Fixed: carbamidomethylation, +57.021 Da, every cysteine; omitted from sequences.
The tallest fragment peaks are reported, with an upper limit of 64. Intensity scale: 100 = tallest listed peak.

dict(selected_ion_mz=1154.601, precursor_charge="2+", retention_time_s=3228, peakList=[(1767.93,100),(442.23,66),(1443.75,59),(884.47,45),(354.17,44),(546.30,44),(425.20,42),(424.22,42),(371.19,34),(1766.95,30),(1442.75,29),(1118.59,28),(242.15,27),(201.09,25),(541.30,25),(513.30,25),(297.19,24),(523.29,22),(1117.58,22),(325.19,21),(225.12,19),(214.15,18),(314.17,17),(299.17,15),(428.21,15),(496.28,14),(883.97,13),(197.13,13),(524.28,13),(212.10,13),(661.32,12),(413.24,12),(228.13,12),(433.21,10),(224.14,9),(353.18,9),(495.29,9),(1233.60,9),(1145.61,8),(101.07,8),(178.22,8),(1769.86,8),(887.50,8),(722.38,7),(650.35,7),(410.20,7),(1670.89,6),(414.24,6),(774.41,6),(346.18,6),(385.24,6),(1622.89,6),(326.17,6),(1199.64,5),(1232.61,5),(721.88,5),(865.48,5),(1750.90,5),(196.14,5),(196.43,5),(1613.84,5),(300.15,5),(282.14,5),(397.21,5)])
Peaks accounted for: no assignments
Proposed peptide: none found

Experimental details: Sample details: run type: standard; material: synthetic tryptic peptide pool. These are HCD spectra acquired on Orbitrap Fusion ETD. These are synthetic peptides, not a digest.